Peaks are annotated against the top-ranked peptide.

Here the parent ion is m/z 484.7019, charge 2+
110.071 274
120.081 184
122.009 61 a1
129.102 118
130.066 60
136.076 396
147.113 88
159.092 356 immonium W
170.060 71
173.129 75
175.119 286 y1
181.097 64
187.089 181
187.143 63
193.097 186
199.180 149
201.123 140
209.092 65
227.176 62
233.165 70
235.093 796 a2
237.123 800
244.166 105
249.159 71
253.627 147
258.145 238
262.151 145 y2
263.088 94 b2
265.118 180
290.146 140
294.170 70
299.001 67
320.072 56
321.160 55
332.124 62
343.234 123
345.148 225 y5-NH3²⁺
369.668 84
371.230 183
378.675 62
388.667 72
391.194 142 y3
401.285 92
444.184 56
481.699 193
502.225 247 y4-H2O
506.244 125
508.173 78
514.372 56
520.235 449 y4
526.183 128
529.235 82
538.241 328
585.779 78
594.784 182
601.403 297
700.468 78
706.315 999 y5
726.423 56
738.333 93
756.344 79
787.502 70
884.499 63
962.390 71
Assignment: C(+45.99)LWEESR
ID confidence: 95%
Mods: methylthio (MMTS) blocking on C1 | Calculated monoisotopic mass: 967.3892 Da | Intensity explained: 35% | Observed mass: 967.389 Da

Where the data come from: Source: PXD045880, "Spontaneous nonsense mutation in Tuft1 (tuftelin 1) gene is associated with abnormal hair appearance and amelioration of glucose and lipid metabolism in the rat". The specimen is from Rattus norvegicus. Recorded for this sample: strain: BXH6 recombinant inbred; material: liver; genotype: Tuft1 nonsense mutant. Digestion was done with trypsin. Run on Orbitrap Exploris 480, fragmented with HCD.